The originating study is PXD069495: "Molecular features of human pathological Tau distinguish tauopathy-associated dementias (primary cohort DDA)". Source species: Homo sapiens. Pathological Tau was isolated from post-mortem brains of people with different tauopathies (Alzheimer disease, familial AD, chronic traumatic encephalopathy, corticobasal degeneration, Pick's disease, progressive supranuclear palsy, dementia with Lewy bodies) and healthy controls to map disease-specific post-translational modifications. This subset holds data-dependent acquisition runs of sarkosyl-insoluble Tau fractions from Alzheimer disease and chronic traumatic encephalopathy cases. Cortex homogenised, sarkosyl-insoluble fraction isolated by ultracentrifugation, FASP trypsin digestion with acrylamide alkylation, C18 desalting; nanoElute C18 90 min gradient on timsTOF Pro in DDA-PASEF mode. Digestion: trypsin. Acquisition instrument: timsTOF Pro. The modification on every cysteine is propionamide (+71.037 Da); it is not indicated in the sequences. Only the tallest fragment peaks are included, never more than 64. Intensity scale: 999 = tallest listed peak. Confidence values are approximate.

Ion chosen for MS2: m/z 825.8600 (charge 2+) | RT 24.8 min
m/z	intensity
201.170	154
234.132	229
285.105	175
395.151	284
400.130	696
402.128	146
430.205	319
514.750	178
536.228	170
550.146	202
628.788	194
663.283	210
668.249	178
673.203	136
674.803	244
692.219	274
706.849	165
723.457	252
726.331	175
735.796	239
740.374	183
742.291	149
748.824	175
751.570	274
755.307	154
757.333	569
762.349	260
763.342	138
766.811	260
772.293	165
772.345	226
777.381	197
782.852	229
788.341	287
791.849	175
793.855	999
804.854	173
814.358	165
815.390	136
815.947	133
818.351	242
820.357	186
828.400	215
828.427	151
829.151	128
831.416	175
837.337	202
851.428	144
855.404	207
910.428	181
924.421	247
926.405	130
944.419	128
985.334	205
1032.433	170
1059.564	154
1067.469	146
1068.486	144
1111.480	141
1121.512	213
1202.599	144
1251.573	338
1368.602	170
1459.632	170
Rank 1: HM(ox)DPSGTFVQCDAR (prob. 40%)
Precursor neutral mass: 1649.705 Da
Assigned peaks: {"prec-CH4SO++": 793.86, "b3+": 400.13, "y13++": 757.33, "y11+": 1251.57, "y6+": 762.35, "b9-CH4SO+": 924.42, "y12-H2O++": 674.80, "y5+": 663.28, "b2+": 285.11, "y13-NH3++": 748.82, "b7+": 742.29}